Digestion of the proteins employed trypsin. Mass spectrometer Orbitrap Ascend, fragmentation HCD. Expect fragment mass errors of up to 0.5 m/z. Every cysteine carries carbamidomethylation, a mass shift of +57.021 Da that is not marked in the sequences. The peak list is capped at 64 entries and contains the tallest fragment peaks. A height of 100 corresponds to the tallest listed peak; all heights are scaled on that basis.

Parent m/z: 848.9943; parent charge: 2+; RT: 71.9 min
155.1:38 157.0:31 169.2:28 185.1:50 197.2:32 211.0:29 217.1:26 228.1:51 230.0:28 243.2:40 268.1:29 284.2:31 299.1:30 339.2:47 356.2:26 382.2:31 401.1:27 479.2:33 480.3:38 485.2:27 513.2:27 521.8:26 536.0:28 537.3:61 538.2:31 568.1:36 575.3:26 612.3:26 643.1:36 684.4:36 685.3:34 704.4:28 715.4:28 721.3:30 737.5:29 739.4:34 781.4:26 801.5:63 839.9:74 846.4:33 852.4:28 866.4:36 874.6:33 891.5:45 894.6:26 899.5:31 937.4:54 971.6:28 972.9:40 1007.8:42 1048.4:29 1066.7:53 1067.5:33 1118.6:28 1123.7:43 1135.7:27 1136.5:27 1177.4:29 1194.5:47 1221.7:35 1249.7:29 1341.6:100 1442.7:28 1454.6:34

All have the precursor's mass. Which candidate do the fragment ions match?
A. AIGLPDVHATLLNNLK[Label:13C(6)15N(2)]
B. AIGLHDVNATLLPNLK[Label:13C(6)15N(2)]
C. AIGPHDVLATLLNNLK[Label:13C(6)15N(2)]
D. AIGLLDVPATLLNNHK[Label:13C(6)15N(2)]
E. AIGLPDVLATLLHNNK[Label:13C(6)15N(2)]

Selected: C, AIGPHDVLATLLNNLK[Label:13C(6)15N(2)]. Matched b and y ion counts: 7 for A, 7 for B, 10 for C, 3 for D and 4 for E.

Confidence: firm
Fragment ions:
155.1	y1 +K[Label:13C(6)15N(2)]
268.1	y2 +L
382.2	y3 +N
894.6	y8
1007.8	y9 +L
1221.7	y11 +DV
185.1	b2 +AI
339.2	b4 +GP
874.6	b9
715.4	b14++
704.4	y6-H2O
157.0	a2
839.9	parent-H2O++